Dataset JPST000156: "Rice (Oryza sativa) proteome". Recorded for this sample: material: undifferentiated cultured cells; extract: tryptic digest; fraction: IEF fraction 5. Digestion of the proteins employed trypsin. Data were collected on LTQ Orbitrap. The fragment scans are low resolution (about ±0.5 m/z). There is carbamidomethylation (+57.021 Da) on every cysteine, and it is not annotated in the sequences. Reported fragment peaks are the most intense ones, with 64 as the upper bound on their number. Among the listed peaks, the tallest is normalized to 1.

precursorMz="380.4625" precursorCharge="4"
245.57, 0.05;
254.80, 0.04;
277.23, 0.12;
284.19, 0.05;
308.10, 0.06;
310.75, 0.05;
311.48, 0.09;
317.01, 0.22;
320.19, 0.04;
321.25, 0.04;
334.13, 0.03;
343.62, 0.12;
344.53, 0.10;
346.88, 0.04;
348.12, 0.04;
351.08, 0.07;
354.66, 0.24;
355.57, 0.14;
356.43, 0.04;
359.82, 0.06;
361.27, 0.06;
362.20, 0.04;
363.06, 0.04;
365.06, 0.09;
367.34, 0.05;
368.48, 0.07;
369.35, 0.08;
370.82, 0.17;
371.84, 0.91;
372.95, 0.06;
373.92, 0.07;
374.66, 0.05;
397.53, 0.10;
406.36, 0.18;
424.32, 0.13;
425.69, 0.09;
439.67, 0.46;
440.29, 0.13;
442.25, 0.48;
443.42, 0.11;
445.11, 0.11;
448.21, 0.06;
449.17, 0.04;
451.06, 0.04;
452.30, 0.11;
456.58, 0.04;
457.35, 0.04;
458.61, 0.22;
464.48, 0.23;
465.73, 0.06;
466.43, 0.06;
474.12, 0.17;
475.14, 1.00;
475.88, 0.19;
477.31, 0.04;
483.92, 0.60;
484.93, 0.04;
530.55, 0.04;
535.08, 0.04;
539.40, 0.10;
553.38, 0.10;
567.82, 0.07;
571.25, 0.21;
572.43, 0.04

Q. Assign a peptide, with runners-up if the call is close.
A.
1. RVSVEHGLAQGTHK (confidence 0.99)

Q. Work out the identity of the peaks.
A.
y9++ or b9++: 475.14
y4 or b4: 442.25
b8++: 439.67
b5: 571.25
y8++: 406.36
b4-H2O or y4-H2O: 424.32
y10++ or b10++: 539.40
y2: 284.19
b5 13C: 572.43

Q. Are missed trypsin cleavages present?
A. 1, located after R1.

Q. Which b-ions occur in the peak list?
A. b5 and b8.

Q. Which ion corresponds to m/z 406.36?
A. The peak at m/z 406.36 is assigned to y8++, which represents the last 8 residues (GLAQGTHK), charge 2+.

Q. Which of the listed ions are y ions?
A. y2 and y8.